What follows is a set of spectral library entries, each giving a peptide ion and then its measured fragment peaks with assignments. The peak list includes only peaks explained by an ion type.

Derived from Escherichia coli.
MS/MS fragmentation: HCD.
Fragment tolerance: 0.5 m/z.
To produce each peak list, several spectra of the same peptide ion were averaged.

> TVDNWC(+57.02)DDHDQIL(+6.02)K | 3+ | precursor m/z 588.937
BEGIN PEAKS
201.13=34 b2;
266.24=27 y2;
379.31=8 y3;
507.38=15 y4;
575.45=28 y9^2;
622.43=15 y5;
668.54=42 y10^2;
725.54=23 y11^2;
759.51=16 y6;
783.05=100 y12^2;
832.61=11 y13^2;
874.49=17 y7;
989.52=34 y8;
990.52=13 y8+i;
1149.54=52 y9;
1150.56=22 y9+i;
1335.66=9 y10
END PEAKS
P(correct): 0.99

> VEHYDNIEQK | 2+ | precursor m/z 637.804
BEGIN PEAKS
201.16=9 a2;
229.16=8 b2;
258.14=27 y2-NH3;
275.24=17 y2;
366.19=26 b3;
386.18=16 y3-H2O;
523.77=100 y8^2;
588.44=9 y9^2;
631.46=22 y5;
644.14=15 b5;
741.18=7 b6-NH3;
746.49=38 y6;
747.59=11 y6+i;
758.31=18 b6;
909.44=38 y7;
910.41=11 y7+i;
1046.54=14 y8
END PEAKS
P(correct): 0.99

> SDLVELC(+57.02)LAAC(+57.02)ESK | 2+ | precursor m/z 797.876
BEGIN PEAKS
234.10=24 y2;
316.20=64 b3;
387.21=26 a4;
517.33=29 y9-H2O^2;
544.23=37 b5;
590.91=29 y10^2;
594.41=35 y5;
665.24=48 y6;
938.47=61 y8;
1051.56=77 y9;
1180.63=100 y10;
1181.74=41 y10+i;
1279.58=26 y11
END PEAKS
P(correct): 0.99

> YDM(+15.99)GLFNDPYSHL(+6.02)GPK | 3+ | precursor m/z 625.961
BEGIN PEAKS
251.09=25 a2;
279.19=24 b2;
420.30=16 y4;
426.16=21 b3;
452.74=75 y8^2;
557.41=23 y5;
596.20=20 b5;
640.78=17 y11^2;
644.44=68 y6;
645.47=15 y6+i;
725.73=17 y13^2;
799.55=16 y14^2;
807.50=54 y7;
808.42=16 y7+i;
829.42=27 a7;
904.54=100 y8;
905.53=48 y8+i;
1019.51=28 y9;
1133.58=25 y10;
1280.72=27 y11
END PEAKS
P(correct): 0.99